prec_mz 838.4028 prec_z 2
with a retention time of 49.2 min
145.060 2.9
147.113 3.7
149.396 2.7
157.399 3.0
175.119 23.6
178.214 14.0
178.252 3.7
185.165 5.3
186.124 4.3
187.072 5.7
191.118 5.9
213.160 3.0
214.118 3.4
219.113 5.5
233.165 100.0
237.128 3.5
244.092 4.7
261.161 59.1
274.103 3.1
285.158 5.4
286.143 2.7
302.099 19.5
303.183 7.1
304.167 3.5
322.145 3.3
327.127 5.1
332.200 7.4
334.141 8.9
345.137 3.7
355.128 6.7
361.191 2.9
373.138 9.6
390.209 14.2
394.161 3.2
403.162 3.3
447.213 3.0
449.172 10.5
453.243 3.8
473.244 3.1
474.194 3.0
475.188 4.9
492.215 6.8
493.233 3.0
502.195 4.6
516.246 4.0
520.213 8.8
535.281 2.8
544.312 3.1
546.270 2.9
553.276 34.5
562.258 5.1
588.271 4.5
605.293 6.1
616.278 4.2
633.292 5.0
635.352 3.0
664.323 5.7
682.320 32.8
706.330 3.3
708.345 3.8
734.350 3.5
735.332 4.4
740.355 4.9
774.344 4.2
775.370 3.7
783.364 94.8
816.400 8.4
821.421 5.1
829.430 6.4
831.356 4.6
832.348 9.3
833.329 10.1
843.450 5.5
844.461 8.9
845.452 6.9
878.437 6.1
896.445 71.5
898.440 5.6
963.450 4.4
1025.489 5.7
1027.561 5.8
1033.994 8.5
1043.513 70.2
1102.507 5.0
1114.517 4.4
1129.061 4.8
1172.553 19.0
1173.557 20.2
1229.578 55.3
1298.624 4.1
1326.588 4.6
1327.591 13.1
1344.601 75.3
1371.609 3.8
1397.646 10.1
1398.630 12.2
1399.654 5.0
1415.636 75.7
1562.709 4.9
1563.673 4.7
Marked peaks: 145.060 is SG internal, 175.119 is y1, 187.072 is AN[Deamidated] internal, 191.118 is FA-28 internal, 219.113 is FA internal, 233.165 is a2, 244.092 is AN[Deamidated]G internal, 261.161 is b2, 302.099 is N[Deamidated]GE internal, 303.183 is y3, 332.200 is b3, 334.141 is FAN[Deamidated] internal, 373.138 is AN[Deamidated]GE internal, 390.209 is y4, 394.161 is TEY internal, 553.276 is y5, 605.293 is a6, 633.292 is b6, 682.320 is y6, 783.364 is y7, 878.437 is y8-18, 896.445 is y8, 1025.489 is y9-18, 1043.513 is y9, 1172.553 is y10, 1173.557 is y10 isotope, 1229.578 is y11, 1326.588 is y12-18, 1327.591 is y12-17, 1344.601 is y12, 1397.646 is y13-18, 1398.630 is y13-17, 1415.636 is y13, 1562.709 is y14
Call: LFAN[Deamidated]GEFLTEYSGAR [very high]
Calculated monoisotopic mass: 1674.7890 Da
Error: +1.2 ppm
Bonds covered: 13 of 14
Measured neutral mass: 1674.791 Da

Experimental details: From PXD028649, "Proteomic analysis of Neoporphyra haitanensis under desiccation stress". The analysed material came from Pyropia haitanensis. The sample: material: thalli; treatment: hydrated (control). The digestion used trypsin. Setup: Orbitrap Fusion Lumos, HCD.